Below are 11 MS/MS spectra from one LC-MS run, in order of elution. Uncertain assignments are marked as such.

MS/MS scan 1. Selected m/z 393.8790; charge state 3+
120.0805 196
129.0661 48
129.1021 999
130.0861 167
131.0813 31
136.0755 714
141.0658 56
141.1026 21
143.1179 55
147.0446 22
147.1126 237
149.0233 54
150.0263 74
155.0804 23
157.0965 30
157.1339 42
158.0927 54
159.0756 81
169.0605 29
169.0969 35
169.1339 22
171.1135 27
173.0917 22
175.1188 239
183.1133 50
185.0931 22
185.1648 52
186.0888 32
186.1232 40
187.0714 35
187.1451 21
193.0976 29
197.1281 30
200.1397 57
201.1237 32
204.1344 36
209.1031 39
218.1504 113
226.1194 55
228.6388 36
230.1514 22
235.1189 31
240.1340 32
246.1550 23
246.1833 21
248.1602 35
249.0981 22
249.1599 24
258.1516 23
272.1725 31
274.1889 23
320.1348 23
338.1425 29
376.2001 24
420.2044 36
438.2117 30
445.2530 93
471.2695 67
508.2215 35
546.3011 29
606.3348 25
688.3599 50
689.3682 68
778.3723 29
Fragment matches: -
Proposed sequence: not identified
Observed mass: 1178.615 Da

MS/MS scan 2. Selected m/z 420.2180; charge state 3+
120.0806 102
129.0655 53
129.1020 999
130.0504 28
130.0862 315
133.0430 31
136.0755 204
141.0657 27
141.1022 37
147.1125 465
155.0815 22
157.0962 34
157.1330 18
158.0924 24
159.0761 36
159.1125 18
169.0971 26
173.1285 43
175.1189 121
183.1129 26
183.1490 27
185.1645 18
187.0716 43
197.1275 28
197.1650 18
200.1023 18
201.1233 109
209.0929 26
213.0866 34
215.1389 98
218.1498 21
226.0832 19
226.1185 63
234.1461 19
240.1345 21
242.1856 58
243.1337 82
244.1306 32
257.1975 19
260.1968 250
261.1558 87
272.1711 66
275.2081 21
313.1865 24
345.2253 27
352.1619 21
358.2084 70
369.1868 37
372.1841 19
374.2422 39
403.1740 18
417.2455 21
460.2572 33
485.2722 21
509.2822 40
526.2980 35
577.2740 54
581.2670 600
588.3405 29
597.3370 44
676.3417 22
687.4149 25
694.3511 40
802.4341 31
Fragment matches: -
Proposed sequence: no reliable match
Observed mass: 1257.632 Da

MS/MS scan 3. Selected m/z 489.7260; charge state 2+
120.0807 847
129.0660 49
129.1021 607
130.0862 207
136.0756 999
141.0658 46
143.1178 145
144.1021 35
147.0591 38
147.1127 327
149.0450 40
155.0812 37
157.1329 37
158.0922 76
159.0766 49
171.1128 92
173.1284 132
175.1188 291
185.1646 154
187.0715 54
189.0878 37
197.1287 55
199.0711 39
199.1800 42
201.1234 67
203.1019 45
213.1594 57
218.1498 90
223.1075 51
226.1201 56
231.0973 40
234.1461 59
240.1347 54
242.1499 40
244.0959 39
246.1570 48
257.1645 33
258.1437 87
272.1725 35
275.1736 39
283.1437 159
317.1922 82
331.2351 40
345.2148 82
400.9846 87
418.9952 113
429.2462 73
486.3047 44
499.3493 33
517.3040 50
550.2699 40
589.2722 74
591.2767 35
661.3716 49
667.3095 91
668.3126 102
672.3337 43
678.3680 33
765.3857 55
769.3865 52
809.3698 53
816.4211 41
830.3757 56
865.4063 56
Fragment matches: -
Proposed sequence: no confident match
Observed mass: 977.437 Da

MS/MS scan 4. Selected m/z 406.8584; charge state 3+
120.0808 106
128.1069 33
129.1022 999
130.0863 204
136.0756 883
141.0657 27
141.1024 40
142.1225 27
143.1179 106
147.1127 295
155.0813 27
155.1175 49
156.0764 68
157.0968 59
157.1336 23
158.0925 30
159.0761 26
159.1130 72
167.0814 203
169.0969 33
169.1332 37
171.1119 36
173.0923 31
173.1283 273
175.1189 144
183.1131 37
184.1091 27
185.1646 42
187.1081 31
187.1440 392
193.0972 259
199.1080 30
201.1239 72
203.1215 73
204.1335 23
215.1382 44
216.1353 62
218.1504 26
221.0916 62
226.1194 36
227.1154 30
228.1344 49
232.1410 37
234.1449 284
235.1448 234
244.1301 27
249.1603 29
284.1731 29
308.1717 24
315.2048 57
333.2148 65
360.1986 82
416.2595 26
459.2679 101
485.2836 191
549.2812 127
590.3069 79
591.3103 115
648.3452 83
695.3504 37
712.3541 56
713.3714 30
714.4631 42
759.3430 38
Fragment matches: -
Proposed sequence: not identified
Observed mass: 1217.553 Da

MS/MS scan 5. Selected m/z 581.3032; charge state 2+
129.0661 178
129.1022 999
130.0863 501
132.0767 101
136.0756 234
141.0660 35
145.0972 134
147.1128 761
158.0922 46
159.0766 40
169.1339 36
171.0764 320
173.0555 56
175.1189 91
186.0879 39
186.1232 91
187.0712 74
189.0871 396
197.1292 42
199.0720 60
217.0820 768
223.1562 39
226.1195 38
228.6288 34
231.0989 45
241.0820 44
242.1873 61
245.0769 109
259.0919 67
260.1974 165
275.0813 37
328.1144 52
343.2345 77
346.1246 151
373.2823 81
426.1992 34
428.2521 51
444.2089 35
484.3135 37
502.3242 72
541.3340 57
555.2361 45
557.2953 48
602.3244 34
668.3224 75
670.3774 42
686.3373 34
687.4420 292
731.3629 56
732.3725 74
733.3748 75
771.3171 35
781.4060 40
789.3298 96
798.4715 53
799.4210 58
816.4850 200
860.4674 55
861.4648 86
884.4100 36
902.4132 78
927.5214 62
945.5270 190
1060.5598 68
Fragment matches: 129.1022 = y(1)-H2O, 130.0863 = y(1)-NH3, 147.1128 = y(1), 217.0820 = a(2), 231.0989 = internal TE, 242.1873 = y(2)-H2O, 245.0769 = b(2), 260.1974 = y(2), 328.1144 = b(3)-H2O, 346.1246 = b(3), 373.2823 = y(3), 428.2521 = internal SLNI, 444.2089 = internal ESLN, 687.4420 = y(6), 771.3171 = b(7)-H2O, 789.3298 = b(7), 798.4715 = y(7)-H2O, 816.4850 = y(7), 884.4100 = b(8)-H2O, 902.4132 = b(8)
Proposed sequence: EDTESLNIIK (40%); else EDTESLINIK (35%)
The peaks leave doubt about the order of one residue pair.
Observed mass: 1160.592 Da

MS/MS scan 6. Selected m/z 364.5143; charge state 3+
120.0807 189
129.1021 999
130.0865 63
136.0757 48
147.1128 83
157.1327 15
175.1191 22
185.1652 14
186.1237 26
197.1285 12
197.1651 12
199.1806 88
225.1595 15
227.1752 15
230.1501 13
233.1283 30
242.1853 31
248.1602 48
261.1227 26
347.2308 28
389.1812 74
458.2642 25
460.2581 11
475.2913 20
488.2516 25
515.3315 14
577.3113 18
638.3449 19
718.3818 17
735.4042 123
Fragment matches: -
Proposed sequence: unknown
Observed mass: 1090.521 Da

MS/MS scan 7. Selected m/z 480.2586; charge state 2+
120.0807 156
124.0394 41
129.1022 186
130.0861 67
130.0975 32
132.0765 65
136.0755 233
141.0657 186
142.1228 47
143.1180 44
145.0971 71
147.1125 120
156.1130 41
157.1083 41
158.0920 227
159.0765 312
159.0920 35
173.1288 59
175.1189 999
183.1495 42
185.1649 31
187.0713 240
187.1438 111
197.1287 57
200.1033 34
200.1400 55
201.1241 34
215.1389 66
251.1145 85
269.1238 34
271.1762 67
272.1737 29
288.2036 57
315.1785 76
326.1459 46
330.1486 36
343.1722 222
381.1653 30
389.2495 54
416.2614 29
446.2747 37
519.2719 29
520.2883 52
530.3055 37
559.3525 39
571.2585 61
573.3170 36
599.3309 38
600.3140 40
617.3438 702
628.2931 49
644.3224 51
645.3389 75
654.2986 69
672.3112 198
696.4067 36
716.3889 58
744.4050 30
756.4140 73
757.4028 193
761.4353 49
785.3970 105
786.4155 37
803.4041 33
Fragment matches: -
Proposed sequence: no peptide assigned
Observed mass: 958.503 Da

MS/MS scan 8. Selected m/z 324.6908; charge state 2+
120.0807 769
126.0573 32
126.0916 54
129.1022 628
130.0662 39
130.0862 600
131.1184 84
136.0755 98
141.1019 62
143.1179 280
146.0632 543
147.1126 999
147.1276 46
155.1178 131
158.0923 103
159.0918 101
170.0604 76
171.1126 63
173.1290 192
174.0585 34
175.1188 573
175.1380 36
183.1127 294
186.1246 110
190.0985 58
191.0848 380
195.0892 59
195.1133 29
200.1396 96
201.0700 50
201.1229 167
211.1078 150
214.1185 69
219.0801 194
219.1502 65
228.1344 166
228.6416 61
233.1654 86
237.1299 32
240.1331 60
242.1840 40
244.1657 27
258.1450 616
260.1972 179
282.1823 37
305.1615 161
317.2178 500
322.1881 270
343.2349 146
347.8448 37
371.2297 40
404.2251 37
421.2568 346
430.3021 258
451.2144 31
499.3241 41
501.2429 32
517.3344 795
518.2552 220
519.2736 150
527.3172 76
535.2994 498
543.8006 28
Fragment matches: -
Proposed sequence: unassigned
Observed mass: 647.367 Da

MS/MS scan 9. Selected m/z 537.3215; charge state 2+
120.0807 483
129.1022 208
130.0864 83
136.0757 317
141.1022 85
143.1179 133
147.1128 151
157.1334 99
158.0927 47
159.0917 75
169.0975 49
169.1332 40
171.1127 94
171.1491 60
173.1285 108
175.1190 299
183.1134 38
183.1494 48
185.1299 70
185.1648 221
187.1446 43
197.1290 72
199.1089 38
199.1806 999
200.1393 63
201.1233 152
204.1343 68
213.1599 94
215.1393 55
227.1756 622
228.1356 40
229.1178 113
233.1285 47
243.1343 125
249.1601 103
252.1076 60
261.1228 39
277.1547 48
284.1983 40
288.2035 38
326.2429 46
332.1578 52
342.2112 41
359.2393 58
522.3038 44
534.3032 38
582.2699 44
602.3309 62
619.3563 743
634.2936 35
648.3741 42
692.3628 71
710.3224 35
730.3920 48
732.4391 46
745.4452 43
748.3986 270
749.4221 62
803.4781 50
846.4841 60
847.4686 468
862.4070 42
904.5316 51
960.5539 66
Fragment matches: -
Proposed sequence: unknown
Observed mass: 1072.628 Da

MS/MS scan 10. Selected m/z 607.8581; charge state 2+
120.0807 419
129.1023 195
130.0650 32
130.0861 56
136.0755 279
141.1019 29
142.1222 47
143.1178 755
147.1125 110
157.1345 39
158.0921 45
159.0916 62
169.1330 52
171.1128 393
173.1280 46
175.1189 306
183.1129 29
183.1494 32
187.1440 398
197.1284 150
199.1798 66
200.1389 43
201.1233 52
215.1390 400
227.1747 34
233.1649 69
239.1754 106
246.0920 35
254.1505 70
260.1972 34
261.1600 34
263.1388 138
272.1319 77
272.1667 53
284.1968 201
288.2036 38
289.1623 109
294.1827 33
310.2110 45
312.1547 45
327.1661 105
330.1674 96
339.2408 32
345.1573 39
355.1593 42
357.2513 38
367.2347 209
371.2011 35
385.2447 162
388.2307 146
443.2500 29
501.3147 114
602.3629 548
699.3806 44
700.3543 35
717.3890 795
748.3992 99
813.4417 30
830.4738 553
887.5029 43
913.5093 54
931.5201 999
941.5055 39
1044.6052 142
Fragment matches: -
Proposed sequence: no reliable match
Observed mass: 1213.702 Da

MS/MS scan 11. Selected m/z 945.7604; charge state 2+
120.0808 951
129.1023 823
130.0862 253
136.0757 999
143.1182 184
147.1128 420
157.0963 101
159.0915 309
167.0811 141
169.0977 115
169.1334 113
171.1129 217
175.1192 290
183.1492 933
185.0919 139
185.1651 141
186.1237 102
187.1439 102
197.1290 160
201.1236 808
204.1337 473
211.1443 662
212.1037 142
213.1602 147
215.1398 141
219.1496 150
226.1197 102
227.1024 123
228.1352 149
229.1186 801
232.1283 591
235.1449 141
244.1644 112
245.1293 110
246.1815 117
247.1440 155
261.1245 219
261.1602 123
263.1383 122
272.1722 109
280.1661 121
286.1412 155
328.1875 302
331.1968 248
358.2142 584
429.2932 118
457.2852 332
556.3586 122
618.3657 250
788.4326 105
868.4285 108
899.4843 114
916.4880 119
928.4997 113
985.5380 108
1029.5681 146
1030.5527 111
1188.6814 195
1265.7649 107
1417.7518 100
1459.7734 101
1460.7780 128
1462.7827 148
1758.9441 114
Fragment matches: -
Proposed sequence: unassigned
Observed mass: 1889.506 Da

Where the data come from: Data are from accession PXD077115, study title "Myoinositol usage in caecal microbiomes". The biological source of the sample is Gallus gallus. Experimental condition: material: enrichment culture cell pellet from caecal digesta; treatment: 13C-labelled myo-inositol, 1 mM; dose: 1 mM; time: 8 hour incubation; medium: anaerobic minimal medium, 39 °C. Proteins were digested with trypsin. The instrument was Q Exactive HF, and the fragmentation method was HCD.